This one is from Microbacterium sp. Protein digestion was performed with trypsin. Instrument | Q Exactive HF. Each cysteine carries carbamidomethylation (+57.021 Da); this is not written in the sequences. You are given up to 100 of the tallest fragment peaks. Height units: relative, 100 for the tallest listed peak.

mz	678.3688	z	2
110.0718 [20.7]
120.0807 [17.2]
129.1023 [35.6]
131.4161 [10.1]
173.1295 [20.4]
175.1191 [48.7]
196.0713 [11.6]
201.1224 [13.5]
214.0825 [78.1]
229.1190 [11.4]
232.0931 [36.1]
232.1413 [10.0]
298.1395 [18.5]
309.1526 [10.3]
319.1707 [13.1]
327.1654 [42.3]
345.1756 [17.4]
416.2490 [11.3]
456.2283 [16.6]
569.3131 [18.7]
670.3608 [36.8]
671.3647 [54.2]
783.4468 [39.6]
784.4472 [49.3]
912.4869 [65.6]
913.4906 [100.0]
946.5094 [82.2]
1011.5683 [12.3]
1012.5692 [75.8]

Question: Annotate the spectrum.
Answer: y1 +R = 175.1191, y2 +G = 232.1413, y3 +S = 319.1707, y4 +H = 456.2283, y5 +L = 569.3131, y6 +T = 670.3608, y7 +L = 783.4468, y8 +E = 912.4869, y9 +V = 1011.5683, b3 +GSS = 232.0931, b4 +L = 345.1756, b3-18 = 214.0825, b4-18 = 327.1654, int. SL-28 = 173.1295, int. SL = 201.1224, int. VE = 229.1190, imm H = 110.0718

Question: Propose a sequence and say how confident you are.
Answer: GSSLVELTLHSGR
How sure: 0.99

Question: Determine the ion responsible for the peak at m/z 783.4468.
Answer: mz=783.4468; ion=y7; description=the last 7 residues (LTLHSGR), charge 1+

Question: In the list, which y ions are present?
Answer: y1, y2, y3, y4, y5, y6, y7, y8 and y9.